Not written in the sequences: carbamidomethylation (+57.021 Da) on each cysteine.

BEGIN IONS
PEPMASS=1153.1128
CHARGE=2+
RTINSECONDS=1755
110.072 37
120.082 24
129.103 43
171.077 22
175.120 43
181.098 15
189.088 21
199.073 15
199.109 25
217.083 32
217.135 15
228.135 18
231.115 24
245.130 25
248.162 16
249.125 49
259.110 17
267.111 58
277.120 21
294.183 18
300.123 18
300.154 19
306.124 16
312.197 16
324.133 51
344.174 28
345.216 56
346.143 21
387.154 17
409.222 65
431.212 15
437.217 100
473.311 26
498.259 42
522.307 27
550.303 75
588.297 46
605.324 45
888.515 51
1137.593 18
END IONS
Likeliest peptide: EFSTDTLSGAPTLADLNVKPTK, probability 60%
Precursor neutral mass: 2304.211 Da
Annotation: imm. F at 120.082, y1-18 at 129.103, y2 at 248.162, a2 at 249.125, b2-18 at 259.110, b2 at 277.120, y3 at 345.216, b3-18 at 346.143, y4 at 473.311

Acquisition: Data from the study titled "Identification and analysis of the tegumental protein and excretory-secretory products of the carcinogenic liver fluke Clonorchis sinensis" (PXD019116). The study covers Rattus norvegicus and Clonorchis sinensis. The digesting enzyme was trypsin. Acquisition instrument: LTQ Orbitrap Elite.